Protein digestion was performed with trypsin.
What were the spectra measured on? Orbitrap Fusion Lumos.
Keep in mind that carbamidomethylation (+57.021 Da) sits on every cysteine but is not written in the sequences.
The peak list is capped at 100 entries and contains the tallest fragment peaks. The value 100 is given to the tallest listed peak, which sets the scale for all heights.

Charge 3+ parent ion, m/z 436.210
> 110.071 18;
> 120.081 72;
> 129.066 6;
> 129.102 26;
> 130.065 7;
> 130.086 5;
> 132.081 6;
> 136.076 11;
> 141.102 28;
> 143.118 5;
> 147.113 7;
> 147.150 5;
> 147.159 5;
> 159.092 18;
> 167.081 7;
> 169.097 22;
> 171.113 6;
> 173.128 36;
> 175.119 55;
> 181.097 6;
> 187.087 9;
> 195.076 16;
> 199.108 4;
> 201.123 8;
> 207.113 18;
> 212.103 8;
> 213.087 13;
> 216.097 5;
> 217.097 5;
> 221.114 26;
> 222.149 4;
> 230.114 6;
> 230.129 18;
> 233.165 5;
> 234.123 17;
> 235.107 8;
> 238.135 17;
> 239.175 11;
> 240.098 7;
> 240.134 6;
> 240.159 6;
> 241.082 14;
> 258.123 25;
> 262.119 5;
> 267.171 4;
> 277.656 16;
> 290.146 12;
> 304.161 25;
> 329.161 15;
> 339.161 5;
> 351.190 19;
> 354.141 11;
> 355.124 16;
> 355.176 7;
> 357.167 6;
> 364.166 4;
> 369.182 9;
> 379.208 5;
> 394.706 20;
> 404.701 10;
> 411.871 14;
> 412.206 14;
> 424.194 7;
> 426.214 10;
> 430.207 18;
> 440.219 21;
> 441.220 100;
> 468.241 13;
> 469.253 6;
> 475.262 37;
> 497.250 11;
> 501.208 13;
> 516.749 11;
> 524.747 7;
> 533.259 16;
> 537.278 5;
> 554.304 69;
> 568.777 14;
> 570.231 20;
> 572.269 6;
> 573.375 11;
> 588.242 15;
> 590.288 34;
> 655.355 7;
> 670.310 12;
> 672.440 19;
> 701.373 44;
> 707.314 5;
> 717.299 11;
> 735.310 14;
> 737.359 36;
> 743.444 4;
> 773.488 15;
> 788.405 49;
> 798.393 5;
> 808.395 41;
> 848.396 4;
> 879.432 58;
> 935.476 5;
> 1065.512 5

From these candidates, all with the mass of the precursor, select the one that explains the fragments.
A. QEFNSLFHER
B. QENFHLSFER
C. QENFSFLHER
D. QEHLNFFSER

C; QENFSFLHER. b and y ions with a match: 8 for A, 6 for B, 12 for C and 2 for D.

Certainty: confident
Labelled peaks:
441.22 → y3
120.08 → F immonium
554.30 → y4
175.12 → y1
788.41 → y6
701.37 → y5
221.11 → y3++
304.16 → y2
394.71 → y6++
351.19 → y5++
430.21 → parent-H2O+++
110.07 → H immonium
207.11 → internal FS-CO
234.12 → internal NF-CO
355.12 → b3-NH3
277.66 → y4++
588.24 → b5-H2O
735.31 → b6-H2O
241.08 → b2-NH3
468.24 → y7++
501.21 → b4-H2O
516.75 → y8-NH3++
354.14 → b3-H2O
235.11 → internal FS
424.19 → y3-NH3
240.10 → b2-H2O
230.11 → a2
262.12 → internal NF
935.48 → y7
537.28 → y4-NH3
217.10 → internal FS-H2O
848.40 → b7-H2O